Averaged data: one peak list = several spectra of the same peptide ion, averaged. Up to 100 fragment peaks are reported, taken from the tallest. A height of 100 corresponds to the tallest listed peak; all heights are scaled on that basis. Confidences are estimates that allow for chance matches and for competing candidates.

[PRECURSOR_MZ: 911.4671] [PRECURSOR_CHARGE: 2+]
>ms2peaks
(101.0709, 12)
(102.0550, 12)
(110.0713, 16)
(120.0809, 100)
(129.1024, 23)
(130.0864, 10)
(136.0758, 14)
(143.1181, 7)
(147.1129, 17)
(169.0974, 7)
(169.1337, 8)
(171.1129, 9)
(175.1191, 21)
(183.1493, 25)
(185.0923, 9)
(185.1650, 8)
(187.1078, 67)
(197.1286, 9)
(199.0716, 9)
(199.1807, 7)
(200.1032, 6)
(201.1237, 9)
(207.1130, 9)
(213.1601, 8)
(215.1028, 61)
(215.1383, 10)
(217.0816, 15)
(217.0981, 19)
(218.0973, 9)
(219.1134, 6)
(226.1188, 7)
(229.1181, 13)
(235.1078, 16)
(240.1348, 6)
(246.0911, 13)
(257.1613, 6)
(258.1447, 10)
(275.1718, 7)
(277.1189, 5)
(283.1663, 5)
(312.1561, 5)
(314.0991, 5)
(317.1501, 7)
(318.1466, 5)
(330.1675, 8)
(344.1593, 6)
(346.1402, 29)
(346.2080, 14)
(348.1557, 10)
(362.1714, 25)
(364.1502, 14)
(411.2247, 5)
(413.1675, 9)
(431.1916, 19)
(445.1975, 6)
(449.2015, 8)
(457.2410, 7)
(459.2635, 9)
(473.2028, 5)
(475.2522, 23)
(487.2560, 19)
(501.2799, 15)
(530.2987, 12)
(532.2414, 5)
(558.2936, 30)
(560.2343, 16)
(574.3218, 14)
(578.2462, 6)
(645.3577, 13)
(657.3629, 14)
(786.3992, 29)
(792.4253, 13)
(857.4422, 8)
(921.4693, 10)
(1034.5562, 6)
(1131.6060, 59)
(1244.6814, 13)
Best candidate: DVFSELPLEFAVEAQK
Probability: 99%
Next best: none in contention
Modifications: none
Elemental formula: C84H128N18O27
Species: Escherichia coli
Order not shown by the fragments: D1-V2
Peaks accounted for:
101.07  imm Q
102.06  imm E
120.08  imm F
129.10  y1-H2O
130.09  y1-NH3
143.12  internal-AV-CO
147.11  y1
171.11  internal-AV
187.11  a2
199.07  internal-SE-H2O
200.10  internal-AQ
201.12  internal-VE-CO
207.11  internal-FS-CO
215.10  b2
217.08  internal-SE
217.10  internal-FS-H2O
219.11  internal-FA
229.12  internal-VE
235.11  internal-FS
257.16  y2-H2O
258.14  y2-NH3
275.17  y2
277.12  internal-EF
312.16  internal-SEL-H2O
330.17  internal-SEL
344.16  b3-H2O
346.14  internal-FSE-H2O
346.21  y3
348.16  internal-EFA
362.17  b3
364.15  internal-FSE
431.19  b4-H2O
449.20  b4
457.24  y4-H2O
475.25  y4
487.26  internal-PLEF
558.29  internal-PLEFA
560.23  b5-H2O
574.32  y5
578.25  b5
645.36  y6
657.36  internal-PLEFAV
792.43  y7
921.47  y8
1034.56  y9
1131.61  y10
1244.68  y11

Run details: In terms of species, the sample is from Escherichia coli. Fragmentation was done with HCD.